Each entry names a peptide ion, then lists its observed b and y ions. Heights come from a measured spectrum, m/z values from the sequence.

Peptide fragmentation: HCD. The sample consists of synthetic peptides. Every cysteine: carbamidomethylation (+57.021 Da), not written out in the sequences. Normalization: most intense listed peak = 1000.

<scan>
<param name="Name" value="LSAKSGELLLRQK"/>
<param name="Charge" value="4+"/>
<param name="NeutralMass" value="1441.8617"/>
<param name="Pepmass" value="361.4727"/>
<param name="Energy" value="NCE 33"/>
<mz_array>147.113 201.123 272.682 275.171 329.224 385.766 391.243 400.255 431.272 443.933 450.287 478.798 487.287 522.314 544.357 586.362 657.441 673.352 770.525 786.436 899.567 956.589 1043.621</mz_array>
<intensity_array>280 70 50 80 90 70 30 20 310 40 20 60 40 300 1000 90 620 170 200 10 30 70 130</intensity_array>
<annotation>"y1" "b2" "y4 2+" "y2" "y5 2+" "y6 2+" "y10 3+" "b4" "y3" "y12 3+" "y7 2+" "y8 2+" "b5" "y9 2+" "y4" "y10 2+" "y5" "b7" "y6" "b8" "y7" "y8" "y9"</annotation>
</scan>

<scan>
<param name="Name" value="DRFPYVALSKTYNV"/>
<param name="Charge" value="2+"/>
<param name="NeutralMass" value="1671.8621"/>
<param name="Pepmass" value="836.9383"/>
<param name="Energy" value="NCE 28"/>
<mz_array>232.129 272.135 395.193 419.204 425.216 496.240 589.322 624.335 639.846 679.320 711.367 721.377 778.388 779.425 824.451 849.425 895.488 962.509 1049.542 1177.636 1278.684</mz_array>
<intensity_array>213 128 106 128 43 106 21 170 489 170 234 362 1000 575 85 426 149 702 383 340 85</intensity_array>
<annotation>"y2" "b2" "y3" "b3" "b7 2+" "y4" "b10 2+" "y5" "b11 2+" "b5" "y6" "b12 2+" "b6" "y13 2+" "y7" "b7" "y8" "b8" "b9" "b10" "b11"</annotation>
</scan>

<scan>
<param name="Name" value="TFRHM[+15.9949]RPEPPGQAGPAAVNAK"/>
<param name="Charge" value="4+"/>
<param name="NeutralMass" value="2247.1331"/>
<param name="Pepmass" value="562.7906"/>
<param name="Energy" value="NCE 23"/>
<mz_array>335.698 364.208 390.194 399.727 431.261 441.552 484.238 502.298 507.918 526.925 536.261 559.276 573.336 584.788 661.825 670.388 725.854 727.410 761.373 789.883 798.447</mz_array>
<intensity_array>829 293 49 73 73 49 439 146 342 268 73 49 195 73 366 683 1000 317 415 732 146</intensity_array>
<annotation>"y7 2+" "y8 2+" "b9 3+" "y9 2+" "y4" "b11 3+" "b12 3+" "y5" "b13 3+" "b14 3+" "b8 2+" "b15 3+" "y6" "b9 2+" "b11 2+" "y7" "b12 2+" "y8" "b13 2+" "b14 2+" "y9"</annotation>
</scan>

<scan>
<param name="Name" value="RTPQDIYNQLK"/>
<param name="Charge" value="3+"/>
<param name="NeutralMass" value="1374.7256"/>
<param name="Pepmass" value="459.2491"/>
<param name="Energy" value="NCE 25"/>
<mz_array>147.113 242.137 258.156 260.197 299.651 333.184 356.193 388.255 389.727 483.267 502.298 598.294 665.362 711.378 778.446 874.442 893.473</mz_array>
<intensity_array>30 60 130 40 120 60 20 30 30 120 240 980 1000 130 90 10 160</intensity_array>
<annotation>"y1" "b4 2+" "b2" "y2" "b5 2+" "y5 2+" "b6 2+" "y3" "y6 2+" "b4" "y4" "b5" "y5" "b6" "y6" "b7" "y7"</annotation>
</scan>

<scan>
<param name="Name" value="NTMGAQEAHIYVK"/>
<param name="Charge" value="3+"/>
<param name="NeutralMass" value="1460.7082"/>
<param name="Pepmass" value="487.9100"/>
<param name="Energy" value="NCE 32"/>
<mz_array>147.113 216.098 246.181 330.197 365.716 409.245 494.267 522.329 529.785 558.296 623.816 659.388 730.425 859.467 987.526 1058.563 1115.584</mz_array>
<intensity_array>530 430 230 110 110 320 160 250 290 1000 390 310 340 480 140 60 160</intensity_array>
<annotation>"y1" "b2" "y2" "y5 2+" "y6 2+" "y3" "y8 2+" "y4" "y9 2+" "y10 2+" "y11 2+" "y5" "y6" "y7" "y8" "y9" "y10"</annotation>
</scan>

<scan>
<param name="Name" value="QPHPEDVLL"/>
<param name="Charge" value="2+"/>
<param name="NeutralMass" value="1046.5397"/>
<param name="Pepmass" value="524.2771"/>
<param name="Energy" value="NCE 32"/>
<mz_array>132.102 226.119 245.186 352.654 363.178 589.273 704.300 803.368 916.452</mz_array>
<intensity_array>1000 30 390 60 200 40 350 940 180</intensity_array>
<annotation>"y1" "b2" "y2" "b6 2+" "b3" "b5" "b6" "b7" "b8"</annotation>
</scan>

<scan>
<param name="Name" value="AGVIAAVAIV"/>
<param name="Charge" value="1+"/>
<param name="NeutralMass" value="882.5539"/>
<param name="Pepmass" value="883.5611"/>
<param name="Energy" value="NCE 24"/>
<mz_array>341.218 412.255 472.313 483.293 543.350 582.361 653.398 766.482</mz_array>
<intensity_array>30 90 20 300 20 490 1000 540</intensity_array>
<annotation>"b4" "b5" "y5" "b6" "y6" "b7" "b8" "b9"</annotation>
</scan>

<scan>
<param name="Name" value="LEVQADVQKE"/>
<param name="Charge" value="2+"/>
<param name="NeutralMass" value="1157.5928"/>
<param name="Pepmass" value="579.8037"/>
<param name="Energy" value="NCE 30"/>
<mz_array>148.060 243.134 276.155 342.202 404.214 409.206 458.740 470.261 503.282 523.262 618.309 656.325 689.346 817.405 916.473 1045.516</mz_array>
<intensity_array>620 1000 470 90 130 60 110 40 100 100 180 70 450 320 530 140</intensity_array>
<annotation>"y1" "b2" "y2" "b3" "y3" "y7 2+" "y8 2+" "b4" "y4" "y9 2+" "y5" "b6" "y6" "y7" "y8" "y9"</annotation>
</scan>